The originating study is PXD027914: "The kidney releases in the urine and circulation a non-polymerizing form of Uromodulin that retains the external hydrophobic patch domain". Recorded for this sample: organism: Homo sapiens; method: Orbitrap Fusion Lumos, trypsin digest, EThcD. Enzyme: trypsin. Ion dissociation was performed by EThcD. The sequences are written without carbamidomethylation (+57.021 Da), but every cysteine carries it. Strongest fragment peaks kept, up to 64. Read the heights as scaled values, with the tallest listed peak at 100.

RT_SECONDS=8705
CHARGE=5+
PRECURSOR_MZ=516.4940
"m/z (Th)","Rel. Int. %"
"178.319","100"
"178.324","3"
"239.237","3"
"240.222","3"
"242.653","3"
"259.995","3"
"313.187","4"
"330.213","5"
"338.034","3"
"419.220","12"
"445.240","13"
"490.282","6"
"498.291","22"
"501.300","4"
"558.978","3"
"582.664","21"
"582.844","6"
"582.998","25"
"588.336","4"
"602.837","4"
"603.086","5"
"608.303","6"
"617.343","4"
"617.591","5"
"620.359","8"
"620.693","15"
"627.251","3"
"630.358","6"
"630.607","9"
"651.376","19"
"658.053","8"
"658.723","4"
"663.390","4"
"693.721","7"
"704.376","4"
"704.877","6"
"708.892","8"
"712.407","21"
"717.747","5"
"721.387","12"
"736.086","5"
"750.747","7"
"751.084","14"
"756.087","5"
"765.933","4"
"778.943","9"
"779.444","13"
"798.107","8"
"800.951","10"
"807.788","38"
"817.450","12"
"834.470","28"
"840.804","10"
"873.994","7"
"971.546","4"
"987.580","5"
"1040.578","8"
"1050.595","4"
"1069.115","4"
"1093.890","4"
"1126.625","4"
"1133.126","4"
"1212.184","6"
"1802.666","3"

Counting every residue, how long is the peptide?
It contains 23 residues.

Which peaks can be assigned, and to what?
498.291	y8++
663.390	y17+++
717.747	y18+++
756.087	y19+++
501.300	z4
490.282	z8++
1050.595	z9
704.376	z12++
582.664	z15+++
620.359	z16+++
658.053	z17+++
712.407	z18+++
750.747	z19+++
798.107	z21+++
313.187	b4
817.450	b8
330.213	c4
445.240	c5
608.303	c6
721.387	c7
834.470	c8
651.376	c12++
708.892	c13++
800.951	c15++
971.546	c18++
693.721	c19+++
1133.126	c21++
807.788	c22+++
582.998	z15+++ iso1
620.693	z16+++ iso1
704.877	z12++ iso1
751.084	z19+++ iso1

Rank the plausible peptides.
- LGAADYLIKPLEDLAVLEHSVRR (almost certain, 99%)